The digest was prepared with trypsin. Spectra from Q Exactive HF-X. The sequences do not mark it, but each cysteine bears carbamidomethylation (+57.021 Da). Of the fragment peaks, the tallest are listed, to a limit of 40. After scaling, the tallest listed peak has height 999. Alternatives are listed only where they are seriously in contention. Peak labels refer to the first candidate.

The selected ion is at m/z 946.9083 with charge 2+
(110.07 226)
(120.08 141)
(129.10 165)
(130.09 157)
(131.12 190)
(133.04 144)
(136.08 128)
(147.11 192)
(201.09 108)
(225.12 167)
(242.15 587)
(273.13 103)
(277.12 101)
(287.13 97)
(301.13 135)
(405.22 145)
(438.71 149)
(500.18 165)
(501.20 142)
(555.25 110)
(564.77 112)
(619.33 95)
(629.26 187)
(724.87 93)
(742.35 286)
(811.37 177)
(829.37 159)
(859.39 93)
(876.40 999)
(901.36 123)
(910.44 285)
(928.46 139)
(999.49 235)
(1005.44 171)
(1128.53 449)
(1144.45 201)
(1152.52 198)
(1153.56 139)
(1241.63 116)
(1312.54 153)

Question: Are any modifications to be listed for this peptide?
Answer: None.

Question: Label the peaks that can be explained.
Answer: y1 at 147.11 | y4 at 555.25 | y6 at 901.36 | y8 at 1144.45 | y9++ at 629.26 | b2 at 242.15 | b3 at 405.22 | y1-H2O at 129.10 | y1-NH3 at 130.09 | b2-NH3 at 225.12 | Imm-C(cam) at 133.04 | Imm-Y at 136.08

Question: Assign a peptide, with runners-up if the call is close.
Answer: IQYACINECWNMYK (prob. 0.99)

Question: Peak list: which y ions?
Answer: y1, y4, y6, y8 and y9.

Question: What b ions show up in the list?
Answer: b2 and b3.

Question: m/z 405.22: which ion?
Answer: The signal at m/z 405.22 corresponds to b3, namely the first 3 residues (IQY), charge 1+.

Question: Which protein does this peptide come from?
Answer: Lambda-crystallin (DPMN_044578, A0A9D4HZ29, Dreissena polymorpha), residues 200 to 213.